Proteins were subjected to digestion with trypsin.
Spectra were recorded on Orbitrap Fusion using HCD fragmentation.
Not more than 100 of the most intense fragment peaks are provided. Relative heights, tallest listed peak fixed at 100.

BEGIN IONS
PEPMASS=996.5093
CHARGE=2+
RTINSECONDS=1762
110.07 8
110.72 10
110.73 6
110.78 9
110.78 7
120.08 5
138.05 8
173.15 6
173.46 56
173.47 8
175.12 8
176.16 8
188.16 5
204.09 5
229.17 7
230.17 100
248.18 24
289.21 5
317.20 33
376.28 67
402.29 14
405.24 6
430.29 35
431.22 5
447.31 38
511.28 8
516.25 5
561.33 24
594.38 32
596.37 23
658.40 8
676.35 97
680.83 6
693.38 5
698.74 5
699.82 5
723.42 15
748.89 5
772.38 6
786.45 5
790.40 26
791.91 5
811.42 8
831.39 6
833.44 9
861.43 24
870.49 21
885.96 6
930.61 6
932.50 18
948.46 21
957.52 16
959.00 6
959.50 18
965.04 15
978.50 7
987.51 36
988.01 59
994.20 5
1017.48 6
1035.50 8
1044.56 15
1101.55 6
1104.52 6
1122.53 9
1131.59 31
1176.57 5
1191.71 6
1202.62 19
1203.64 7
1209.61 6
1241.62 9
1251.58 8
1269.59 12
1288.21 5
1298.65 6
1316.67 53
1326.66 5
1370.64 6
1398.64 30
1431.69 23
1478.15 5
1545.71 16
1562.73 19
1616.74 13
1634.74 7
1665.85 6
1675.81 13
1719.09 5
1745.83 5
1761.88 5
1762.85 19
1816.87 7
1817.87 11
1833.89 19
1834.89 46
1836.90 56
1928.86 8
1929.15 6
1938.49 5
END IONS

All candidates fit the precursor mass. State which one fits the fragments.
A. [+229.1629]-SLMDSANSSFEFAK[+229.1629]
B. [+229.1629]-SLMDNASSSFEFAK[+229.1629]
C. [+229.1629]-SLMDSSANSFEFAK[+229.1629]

B, namely [+229.1629]-SLMDNASSSFEFAK[+229.1629]. Matched b and y fragment ions: 22 for A, 26 for B and 20 for C.

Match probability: 0.99
Annotation: 376.28 y1+, 447.31 y2+, 594.38 y3+, 723.42 y4+, 870.49 y5+, 957.52 y6+, 1044.56 y7+, 1131.59 y8+, 1202.62 y9+, 1316.67 y10+, 1431.69 y11+, 1562.73 y12+, 1675.81 y13+, 317.20 b1+, 430.29 b2+, 561.33 b3+, 676.35 b4+, 790.40 b5+, 861.43 b6+, 948.46 b7+, 1035.50 b8+, 1122.53 b9+, 1269.59 b10+, 1398.64 b11+, 1545.71 b12+, 1616.74 b13+, 1298.65 y10-H2O+, 772.38 b5-H2O+, 1017.48 b8-H2O+, 1104.52 b9-H2O+, 1251.58 b10-H2O+, 289.21 a1+, 402.29 a2+, 833.44 a6+, 1370.64 a11+, 987.51 p-H2O++, 988.01 p-NH3++, 120.08 F immonium, 230.17 intact tag